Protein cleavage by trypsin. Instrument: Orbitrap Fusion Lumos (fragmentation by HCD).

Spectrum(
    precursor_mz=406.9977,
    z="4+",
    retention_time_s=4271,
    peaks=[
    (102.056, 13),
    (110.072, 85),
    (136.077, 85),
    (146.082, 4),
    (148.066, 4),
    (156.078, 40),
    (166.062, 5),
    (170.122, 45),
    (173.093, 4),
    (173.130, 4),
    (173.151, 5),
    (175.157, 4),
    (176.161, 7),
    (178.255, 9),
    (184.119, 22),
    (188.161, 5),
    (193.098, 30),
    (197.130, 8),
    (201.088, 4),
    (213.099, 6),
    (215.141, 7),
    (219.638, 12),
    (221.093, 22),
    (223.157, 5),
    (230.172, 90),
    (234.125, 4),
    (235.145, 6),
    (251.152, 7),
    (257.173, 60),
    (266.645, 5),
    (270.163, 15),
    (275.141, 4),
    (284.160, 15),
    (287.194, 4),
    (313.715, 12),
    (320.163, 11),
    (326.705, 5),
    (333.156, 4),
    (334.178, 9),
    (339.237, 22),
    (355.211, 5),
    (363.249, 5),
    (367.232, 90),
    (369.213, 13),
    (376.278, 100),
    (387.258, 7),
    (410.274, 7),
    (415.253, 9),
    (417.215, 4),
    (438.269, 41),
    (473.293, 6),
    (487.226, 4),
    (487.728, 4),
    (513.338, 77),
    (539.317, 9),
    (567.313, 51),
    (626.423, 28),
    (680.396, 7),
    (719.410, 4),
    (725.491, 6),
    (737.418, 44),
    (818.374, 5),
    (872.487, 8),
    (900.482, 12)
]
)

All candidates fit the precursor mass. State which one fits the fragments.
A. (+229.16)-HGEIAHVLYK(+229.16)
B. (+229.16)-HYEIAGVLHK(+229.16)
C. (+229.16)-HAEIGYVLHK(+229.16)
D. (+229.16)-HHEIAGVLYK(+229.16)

C, peptide (+229.16)-HAEIGYVLHK(+229.16).

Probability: 0.99
Fragment assignments:
376.278  y_1
367.232  b_1
230.172  whole tag
110.072  immonium H
136.077  immonium Y
513.338  y_2
257.173  y_2^2
567.313  b_3
737.418  b_5
438.269  b_2
193.098  GY-CO internal
626.423  y_3
339.237  a_1
184.119  b_1^2
221.093  GY internal
284.160  b_3^2
102.056  immonium E
369.213  b_5^2
219.638  b_2^2
900.482  b_6
313.715  y_3^2
320.163  GYV internal
539.317  a_3
334.178  IGY internal
872.487  a_6
251.152  LH internal
680.396  b_4
410.274  a_2
473.293  y_6^2
725.491  y_4
363.249  y_4^2
223.157  LH-CO internal
173.093  AE-CO internal
719.410  b_5-H2O
201.088  AE internal